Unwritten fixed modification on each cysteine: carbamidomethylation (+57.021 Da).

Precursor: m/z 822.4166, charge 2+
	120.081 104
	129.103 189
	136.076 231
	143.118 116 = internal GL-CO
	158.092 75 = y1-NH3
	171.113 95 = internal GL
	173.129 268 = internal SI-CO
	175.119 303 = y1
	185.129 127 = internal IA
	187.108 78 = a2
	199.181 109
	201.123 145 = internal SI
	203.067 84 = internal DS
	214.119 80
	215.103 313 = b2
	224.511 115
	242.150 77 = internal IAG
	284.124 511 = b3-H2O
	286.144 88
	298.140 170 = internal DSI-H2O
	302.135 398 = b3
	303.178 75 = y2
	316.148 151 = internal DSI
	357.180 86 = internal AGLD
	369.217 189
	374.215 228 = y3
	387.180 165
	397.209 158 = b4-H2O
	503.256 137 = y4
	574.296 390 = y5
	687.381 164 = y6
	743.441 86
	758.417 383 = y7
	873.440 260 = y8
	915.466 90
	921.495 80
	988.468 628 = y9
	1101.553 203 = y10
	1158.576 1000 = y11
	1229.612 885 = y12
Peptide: VDSIAGLDDAIAEAQR
Assignment confidence: confident, 99%
Competing matches: none
Formula: C68H114N20O27 | Precursor error: +1.5 ppm | Explained intensity: 83%

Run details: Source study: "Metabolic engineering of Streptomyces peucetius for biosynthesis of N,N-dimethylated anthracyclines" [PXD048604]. This sample is of Streptomyces peucetius subsp. caesius origin. The digestion used trypsin. Peptides were fragmented with HCD and the spectra were recorded on Q Exactive HF.